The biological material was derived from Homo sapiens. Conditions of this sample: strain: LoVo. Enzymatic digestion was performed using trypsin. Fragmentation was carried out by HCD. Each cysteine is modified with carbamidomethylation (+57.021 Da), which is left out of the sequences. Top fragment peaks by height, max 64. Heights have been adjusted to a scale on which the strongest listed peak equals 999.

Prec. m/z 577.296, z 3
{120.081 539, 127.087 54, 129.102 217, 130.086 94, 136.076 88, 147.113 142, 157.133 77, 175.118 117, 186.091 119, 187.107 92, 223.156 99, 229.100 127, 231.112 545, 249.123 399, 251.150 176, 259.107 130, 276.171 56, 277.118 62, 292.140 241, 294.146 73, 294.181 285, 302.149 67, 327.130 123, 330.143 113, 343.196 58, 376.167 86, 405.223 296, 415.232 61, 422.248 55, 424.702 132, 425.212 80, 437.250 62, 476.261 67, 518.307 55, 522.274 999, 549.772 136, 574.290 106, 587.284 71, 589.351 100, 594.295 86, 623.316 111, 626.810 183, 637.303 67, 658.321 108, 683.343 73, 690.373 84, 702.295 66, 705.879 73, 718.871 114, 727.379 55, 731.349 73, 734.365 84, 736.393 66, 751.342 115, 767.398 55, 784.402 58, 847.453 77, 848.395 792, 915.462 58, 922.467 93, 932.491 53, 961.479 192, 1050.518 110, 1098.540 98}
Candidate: EFALK[Carbamyl]HLPNDPMFK (0.55); alternatively [Carbamyl]-EFALKHLPNDPMFK (0.40)
Same sequence; the site is what is uncertain.
Protein match: Citrate synthase, mitochondrial (CS, O75390)
Position in protein: 362-375
Protein's organism: Homo sapiens
Marked peaks (first sequence): 120.081 -> Imm-F | 129.102 -> y1-H2O | 130.086 -> y1-NH3 | 147.113 -> y1 | 223.156 -> internal HL-CO | 229.100 -> internal PM | 249.123 -> a2 | 251.150 -> internal HL | 259.107 -> b2-H2O | 276.171 -> y2-H2O | 277.118 -> b2 | 294.181 -> y2 | 327.130 -> internal PND | 330.143 -> b3-H2O | 376.167 -> internal PMF | 422.248 -> internal LK[Carbamyl]H | 424.702 -> y7++ | 522.274 -> y4 | 549.772 -> y9++ | 626.810 -> y10-NH3++ | 637.303 -> y5 | 702.295 -> internal PNDPMF | 718.871 -> y12-NH3++ | 727.379 -> y12++ | 751.342 -> y6 | 848.395 -> y7 | 961.479 -> y8 | 1098.540 -> y9